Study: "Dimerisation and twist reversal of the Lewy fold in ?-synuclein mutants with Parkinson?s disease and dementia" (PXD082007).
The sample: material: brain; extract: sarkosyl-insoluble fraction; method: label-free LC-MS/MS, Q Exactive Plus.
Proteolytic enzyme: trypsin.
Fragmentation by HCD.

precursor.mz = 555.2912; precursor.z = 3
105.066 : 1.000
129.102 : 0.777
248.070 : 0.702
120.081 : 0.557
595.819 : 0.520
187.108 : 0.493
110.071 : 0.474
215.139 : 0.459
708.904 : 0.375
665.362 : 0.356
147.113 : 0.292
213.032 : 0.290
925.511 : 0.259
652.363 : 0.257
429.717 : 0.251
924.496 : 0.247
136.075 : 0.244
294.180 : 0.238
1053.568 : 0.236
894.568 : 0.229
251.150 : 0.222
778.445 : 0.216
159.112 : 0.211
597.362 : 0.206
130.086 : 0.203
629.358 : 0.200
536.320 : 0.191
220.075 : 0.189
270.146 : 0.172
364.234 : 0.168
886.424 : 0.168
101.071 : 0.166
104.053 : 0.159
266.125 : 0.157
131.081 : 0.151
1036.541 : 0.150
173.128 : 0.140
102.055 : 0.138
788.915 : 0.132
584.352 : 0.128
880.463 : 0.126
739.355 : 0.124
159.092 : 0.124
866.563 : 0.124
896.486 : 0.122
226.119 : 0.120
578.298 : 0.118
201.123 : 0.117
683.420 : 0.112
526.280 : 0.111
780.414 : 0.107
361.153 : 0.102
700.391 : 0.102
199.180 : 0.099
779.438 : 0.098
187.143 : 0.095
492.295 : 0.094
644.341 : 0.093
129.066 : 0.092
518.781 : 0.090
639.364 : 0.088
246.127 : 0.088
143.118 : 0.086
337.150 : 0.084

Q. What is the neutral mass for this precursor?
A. Neutral mass = 3 × (m/z − 1.00728) = 1662.852 Da.

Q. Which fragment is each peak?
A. y1+ +K (147.113), y2+ +F (294.180), y4+ +NK (536.320), y5+ +E (665.362), y6+ +I (778.445), y7+ +F (925.511), y8+ +Q (1053.568), y9++ +H (595.819), y10++ +L (652.363), y11++ +L (708.904), y12++ +C(cam) (788.915), y12+++ (526.280), b2+ +SC(cam) (248.070), b3+ +L (361.153), b6+ +LHQ (739.355), b7+ +F (886.424), y1-H2O+ (129.102), y1-NH3+ (130.086), y8-NH3+ (1036.541), y8-NH3++ (518.781), y11-NH3++ (700.391), y12-NH3++ (780.414), a2+ (220.075), LH internal (251.150), HQ internal (266.125), LLH internal (364.234), LLHQ internal (492.295), imm. Q (101.071), imm. E (102.055), imm. H (110.071), imm. F (120.081)

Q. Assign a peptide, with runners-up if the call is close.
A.
#1 SC(cam)LLHQFIENKFK [confident]